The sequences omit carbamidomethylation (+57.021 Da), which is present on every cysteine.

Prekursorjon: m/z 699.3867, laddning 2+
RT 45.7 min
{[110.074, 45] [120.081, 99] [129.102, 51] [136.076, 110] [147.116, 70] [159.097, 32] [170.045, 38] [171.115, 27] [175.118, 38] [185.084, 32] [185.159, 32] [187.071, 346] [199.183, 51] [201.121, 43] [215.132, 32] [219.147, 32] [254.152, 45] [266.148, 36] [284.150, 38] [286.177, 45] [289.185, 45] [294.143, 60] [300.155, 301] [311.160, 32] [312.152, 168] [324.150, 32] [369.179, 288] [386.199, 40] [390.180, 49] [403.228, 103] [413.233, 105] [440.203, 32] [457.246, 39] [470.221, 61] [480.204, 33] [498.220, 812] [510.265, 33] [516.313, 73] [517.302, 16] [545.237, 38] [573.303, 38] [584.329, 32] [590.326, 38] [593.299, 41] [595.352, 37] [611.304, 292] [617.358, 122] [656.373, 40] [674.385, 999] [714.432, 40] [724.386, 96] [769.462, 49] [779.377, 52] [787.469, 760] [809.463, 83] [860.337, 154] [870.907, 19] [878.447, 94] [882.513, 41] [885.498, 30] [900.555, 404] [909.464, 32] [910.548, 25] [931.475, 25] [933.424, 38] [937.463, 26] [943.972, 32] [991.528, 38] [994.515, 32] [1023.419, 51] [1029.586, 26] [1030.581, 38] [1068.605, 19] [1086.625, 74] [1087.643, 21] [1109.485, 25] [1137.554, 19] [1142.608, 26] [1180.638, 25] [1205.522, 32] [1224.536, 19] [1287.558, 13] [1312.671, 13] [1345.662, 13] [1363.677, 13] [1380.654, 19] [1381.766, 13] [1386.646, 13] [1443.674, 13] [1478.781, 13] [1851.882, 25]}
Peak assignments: 129.10 -> y1-18 | 171.12 -> int LG | 187.07 -> int GE | 201.12 -> y2-17 | 289.19 -> y3 | 294.14 -> b3-18 | 300.16 -> int LGE | 312.15 -> b3 | 369.18 -> b4 | 386.20 -> y4-17 | 403.23 -> y4 | 480.20 -> b5-18 | 498.22 -> b5 | 516.31 -> y5 | 593.30 -> b6-18 | 611.30 -> b6 | 617.36 -> y6 | 656.37 -> y7-18 | 674.39 -> y7 | 724.39 -> b7 | 769.46 -> y8-18 | 787.47 -> y8 | 900.56 -> y9 | 1029.59 -> y10 | 1068.61 -> y11-18 | 1086.63 -> y11 | 1180.64 -> b12
Call: (-17.03)-QSLGELIGTLNAAK, probability 99%
Mods: cyclisation to pyroglutamate on the N-terminus | Elemental formula: C61H104N16O21 | Precursor mass error: +1.9 ppm | Bonds covered: 10 of 13 | Order not fixed by the main ion series: Q1-L3, A13-K14

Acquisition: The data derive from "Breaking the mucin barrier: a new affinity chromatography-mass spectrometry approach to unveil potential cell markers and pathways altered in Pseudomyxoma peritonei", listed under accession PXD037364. Organisms in this study: Homo sapiens and Trypanosoma cruzi cruzi. Digestion protease: trypsin. Instrument for these spectra: TripleTOF 6600.